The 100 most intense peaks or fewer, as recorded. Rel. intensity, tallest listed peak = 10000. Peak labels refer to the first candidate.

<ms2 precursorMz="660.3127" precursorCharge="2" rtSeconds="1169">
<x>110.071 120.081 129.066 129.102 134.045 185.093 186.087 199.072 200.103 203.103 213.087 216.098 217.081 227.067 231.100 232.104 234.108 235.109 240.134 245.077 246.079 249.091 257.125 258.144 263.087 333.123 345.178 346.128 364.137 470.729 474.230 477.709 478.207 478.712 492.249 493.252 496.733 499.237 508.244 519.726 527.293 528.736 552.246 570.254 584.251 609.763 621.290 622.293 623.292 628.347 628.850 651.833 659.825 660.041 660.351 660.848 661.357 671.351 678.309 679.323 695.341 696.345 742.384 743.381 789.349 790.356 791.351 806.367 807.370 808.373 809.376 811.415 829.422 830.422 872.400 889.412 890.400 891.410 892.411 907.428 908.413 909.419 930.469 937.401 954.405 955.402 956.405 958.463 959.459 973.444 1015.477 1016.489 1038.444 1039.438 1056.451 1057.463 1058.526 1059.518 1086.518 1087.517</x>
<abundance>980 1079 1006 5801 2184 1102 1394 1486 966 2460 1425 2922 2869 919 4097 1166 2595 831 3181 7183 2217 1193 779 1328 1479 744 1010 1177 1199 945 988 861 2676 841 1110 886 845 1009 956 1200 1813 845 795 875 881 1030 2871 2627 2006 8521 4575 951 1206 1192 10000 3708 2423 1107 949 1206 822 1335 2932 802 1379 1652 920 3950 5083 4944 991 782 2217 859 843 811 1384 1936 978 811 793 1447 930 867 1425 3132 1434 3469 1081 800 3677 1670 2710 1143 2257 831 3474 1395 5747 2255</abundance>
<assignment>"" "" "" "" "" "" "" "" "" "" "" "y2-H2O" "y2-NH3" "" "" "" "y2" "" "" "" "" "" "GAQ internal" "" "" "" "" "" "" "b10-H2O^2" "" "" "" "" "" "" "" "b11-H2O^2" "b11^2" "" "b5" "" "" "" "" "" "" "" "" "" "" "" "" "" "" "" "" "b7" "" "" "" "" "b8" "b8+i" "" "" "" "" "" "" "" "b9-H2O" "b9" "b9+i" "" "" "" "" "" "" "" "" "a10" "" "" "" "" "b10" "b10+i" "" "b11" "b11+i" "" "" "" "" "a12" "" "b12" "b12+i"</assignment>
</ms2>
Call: DARAIGSASEGAQS, probability 99%
Modifications: none | Formula: C51H86N18O23 | Error: -0.4 ppm | Explained intensity: 23% | Bonds covered: 7 of 13 | Protein's organism: Homo sapiens | Neutral mass: 1318.611 Da | Residues the ladder does not order: D1-I5, G6-S7, Q13-S14
Another precursor seems to contribute: KESFEGQM(+15.99)TED (2+, m/z 658.77): y1 134.05, b2 258.14, y2 263.09, b3 345.18, y3 364.14, b4 492.25, b5 621.29, b6 678.31, b7 806.37

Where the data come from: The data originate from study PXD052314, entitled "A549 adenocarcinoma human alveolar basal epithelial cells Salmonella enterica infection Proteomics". The study covers Escherichia coli and Homo sapiens. Sample details: strain: A549; material: cells. These peptides were analyzed without prior protease digestion. Acquisition details: instrument Orbitrap Exploris 480, fragmentation HCD.